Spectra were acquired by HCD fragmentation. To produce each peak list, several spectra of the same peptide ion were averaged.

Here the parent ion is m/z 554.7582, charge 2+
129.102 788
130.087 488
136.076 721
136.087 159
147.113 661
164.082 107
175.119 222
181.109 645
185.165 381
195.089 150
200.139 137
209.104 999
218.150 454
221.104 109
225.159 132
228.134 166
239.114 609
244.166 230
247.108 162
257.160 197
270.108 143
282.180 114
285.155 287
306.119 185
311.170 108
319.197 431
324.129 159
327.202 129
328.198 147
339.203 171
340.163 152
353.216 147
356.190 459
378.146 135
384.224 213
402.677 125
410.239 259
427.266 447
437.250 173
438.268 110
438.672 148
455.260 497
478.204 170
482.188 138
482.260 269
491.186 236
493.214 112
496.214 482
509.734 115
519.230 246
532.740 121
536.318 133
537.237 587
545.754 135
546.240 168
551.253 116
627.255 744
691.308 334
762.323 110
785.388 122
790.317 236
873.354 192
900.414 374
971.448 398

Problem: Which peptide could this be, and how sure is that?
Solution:
- HADTAMYTAK - almost certain, 99%

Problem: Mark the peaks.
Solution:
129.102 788 y1-H2O
130.087 488 y1-NH3
136.076 721 imm(Y)
136.087 159 ?
147.113 661 y1
164.082 107 ?
175.119 222 ?
181.109 645 a2
185.165 381 ?
195.089 150 ?
200.139 137 y2-H2O
209.104 999 b2
218.150 454 y2
221.104 109 ?
225.159 132 ?
228.134 166 ?
239.114 609 ?
244.166 230 ?
247.108 162 ?
257.160 197 ?
270.108 143 ?
282.180 114 ?
285.155 287 ?
306.119 185 b3-H2O
311.170 108 ?
319.197 431 y3
324.129 159 b3
327.202 129 ?
328.198 147 ?
339.203 171 ?
340.163 152 ?
353.216 147 ?
356.190 459 ?
378.146 135 ?
384.224 213 ?
402.677 125 ?
410.239 259 ?
427.266 447 ?
437.250 173 ?
438.268 110 ?
438.672 148 ?
455.260 497 ?
478.204 170 b5-H2O
482.188 138 ?
482.260 269 y4
491.186 236 ?
493.214 112 ?
496.214 482 b5
509.734 115 ?
519.230 246 ?
532.740 121 ?
536.318 133 ?
537.237 587 ?
545.754 135 prec-H2O²⁺
546.240 168 prec-NH3²⁺
551.253 116 ?
627.255 744 b6
691.308 334 ?
762.323 110 a7
785.388 122 y7
790.317 236 b7
873.354 192 b8-H2O
900.414 374 y8
971.448 398 y9

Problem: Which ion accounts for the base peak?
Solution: Identity of m/z 209.104: b2 - the first 2 residues (HA), charge 1+.

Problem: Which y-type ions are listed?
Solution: y1, y2, y3, y4, y7, y8 and y9.

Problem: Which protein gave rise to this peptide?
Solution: Cyclic di-GMP phosphodiesterase PdeR (pdeR, P77334), residues 376 to 385.